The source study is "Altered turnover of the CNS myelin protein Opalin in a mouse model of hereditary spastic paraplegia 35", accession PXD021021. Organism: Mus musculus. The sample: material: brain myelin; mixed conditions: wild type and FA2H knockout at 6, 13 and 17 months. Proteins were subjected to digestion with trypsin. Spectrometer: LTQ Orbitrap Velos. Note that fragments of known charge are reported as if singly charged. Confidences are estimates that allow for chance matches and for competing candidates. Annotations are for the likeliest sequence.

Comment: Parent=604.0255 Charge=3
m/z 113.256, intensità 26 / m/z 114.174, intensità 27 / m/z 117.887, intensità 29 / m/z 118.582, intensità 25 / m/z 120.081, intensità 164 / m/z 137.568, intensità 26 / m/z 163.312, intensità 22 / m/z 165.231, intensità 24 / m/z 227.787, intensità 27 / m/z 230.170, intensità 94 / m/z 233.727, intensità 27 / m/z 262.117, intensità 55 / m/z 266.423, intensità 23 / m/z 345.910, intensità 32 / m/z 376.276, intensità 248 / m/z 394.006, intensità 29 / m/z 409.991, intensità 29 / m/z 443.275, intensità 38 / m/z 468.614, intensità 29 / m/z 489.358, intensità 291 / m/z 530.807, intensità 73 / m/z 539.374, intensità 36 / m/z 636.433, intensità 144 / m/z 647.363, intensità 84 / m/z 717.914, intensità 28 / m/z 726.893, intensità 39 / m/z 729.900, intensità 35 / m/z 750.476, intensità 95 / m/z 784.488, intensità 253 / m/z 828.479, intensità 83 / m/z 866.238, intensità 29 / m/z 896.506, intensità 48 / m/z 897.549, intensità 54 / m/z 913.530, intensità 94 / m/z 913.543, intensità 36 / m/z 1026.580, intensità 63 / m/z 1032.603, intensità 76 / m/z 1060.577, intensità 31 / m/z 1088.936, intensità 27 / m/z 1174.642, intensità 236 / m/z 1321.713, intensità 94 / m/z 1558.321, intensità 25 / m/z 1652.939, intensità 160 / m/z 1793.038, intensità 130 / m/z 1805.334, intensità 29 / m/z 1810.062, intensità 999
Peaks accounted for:
y1 +K(tmt)	376.276
y2 +I	489.358
y3 +F	636.433
y4 +N	750.476
y5 +F	897.549
y6 +E	1026.580
b5	784.488
b6 +E	913.530
b7²⁺ +F	530.807
b8 +N	1174.642
b9 +F	1321.713
b10²⁺ +I	717.914
y9-H2O²⁺	647.363
b6-NH3	896.506
p	1810.062
internal-FN	262.117
immonium F	120.081
cleaved tag	230.170
Match: (tmt)-RLGLDEFNFIK(tmt) [secure]
PTMs: a TMT 6/10/11-plex tag on the N-terminus and a TMT 6/10/11-plex tag on K11; Calculated mass: 1809.0554 Da; Error: -0.4 ppm; Explained intensity: 73%; Bond coverage: 6 of 10; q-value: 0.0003; Protein match: Protein kinase C epsilon type (Prkce, P16054); Measured neutral mass: 1809.055 Da